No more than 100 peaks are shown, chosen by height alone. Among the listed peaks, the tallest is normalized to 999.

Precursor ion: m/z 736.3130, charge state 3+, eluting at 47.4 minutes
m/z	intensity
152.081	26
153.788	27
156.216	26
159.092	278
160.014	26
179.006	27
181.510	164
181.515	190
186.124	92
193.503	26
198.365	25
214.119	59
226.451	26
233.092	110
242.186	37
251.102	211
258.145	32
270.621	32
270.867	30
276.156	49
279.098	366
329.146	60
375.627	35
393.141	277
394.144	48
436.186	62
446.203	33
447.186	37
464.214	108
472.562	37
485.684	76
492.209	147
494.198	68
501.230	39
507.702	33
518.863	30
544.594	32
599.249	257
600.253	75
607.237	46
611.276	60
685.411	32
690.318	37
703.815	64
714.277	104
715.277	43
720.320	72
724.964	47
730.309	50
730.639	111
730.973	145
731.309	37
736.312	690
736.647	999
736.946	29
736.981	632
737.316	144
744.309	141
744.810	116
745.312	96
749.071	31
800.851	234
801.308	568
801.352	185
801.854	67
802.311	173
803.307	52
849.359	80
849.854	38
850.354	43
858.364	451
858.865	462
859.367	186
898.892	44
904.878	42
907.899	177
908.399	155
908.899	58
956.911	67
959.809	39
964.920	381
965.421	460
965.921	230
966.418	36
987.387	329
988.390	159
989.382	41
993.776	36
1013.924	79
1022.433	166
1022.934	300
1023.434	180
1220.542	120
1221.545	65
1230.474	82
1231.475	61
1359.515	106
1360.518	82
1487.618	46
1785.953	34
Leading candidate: YDNVDLKENEWSDYC(cam)EK
P(correct): 99%
PTMs: carbamidomethylation on C15; Theoretical neutral mass: 2205.9161 Da; Explained intensity: 88%; Backbone bonds with an ion: 14 of 16; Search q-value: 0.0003; From protein: Uncharacterized protein (CHLRE_09g395800v5, A0A2K3DD74); Protein's organism: Chlamydomonas reinhardtii
Ions assigned: 276.16 -> y2, 436.19 -> y3, 599.25 -> y4, 714.28 -> y5, 801.31 -> y6, 987.39 -> y7, 494.20 -> y7^2+, 1230.47 -> y9, 1359.52 -> y10, 1487.62 -> y11, 744.31 -> y11^2+, 800.85 -> y12^2+, 858.36 -> y13^2+, 907.90 -> y14^2+, 964.92 -> y15^2+, 1022.43 -> y16^2+, 279.10 -> b2, 393.14 -> b3, 492.21 -> b4, 607.24 -> b5, 720.32 -> b6, 1220.54 -> b10, 703.82 -> b11^2+, 258.15 -> y2-H2O, 485.68 -> y7-NH3^2+, 849.36 -> y13-H2O^2+, 898.89 -> y14-H2O^2+, 1013.92 -> y16-NH3^2+, 251.10 -> a2, 464.21 -> a4, 730.31 -> p-H2O^3+, 730.64 -> p-NH3^3+, 736.31 -> p^3+, 186.12 -> internal NV-CO, 214.12 -> internal NV, 242.19 -> internal LK, 329.15 -> internal DNV, 501.23 -> internal KENE, 159.09 -> W immonium, 394.14 -> b3 iso1, 600.25 -> y4 iso1, 715.28 -> y5 iso1, 730.97 -> p-NH3^3+ iso1, 731.31 -> p-NH3^3+ iso2, 736.65 -> p^3+ iso1, 736.98 -> p^3+ iso2, 737.32 -> p^3+ iso3, 744.81 -> y11^2+ iso1, 745.31 -> y11^2+ iso2, 801.35 -> y12^2+ iso1, 801.85 -> y12^2+ iso2, 802.31 -> y6 iso1, 849.85 -> y13-H2O^2+ iso1, 850.35 -> y13-H2O^2+ iso2, 858.87 -> y13^2+ iso1, 859.37 -> y13^2+ iso2, 908.40 -> y14^2+ iso1, 908.90 -> y14^2+ iso2, 965.42 -> y15^2+ iso1, 965.92 -> y15^2+ iso2, 966.42 -> y15^2+ iso3, 988.39 -> y7 iso1, 1022.93 -> y16^2+ iso1, 1023.43 -> y16^2+ iso2, 1221.55 -> b10 iso1, 1231.48 -> y9 iso1, 1360.52 -> y10 iso1

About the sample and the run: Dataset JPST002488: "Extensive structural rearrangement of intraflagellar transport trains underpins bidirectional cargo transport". The sample originates from Chlamydomonas reinhardtii. Recorded for this sample: strain: CC-4422 (dhc1b-3, mt+); genotype: dhc1b-3 temperature-sensitive dynein-2 heavy chain mutant; material: cilia; treatment: 34 °C for 10 hours, in situ DSSO cross-linking; medium: Tris-acetate-phosphate (TAP); extract: DSSO cross-linked peptides, size exclusion chromatography fraction; fraction: SEC B12. The peptides result from digestion with trypsin. Data acquired on Orbitrap Eclipse.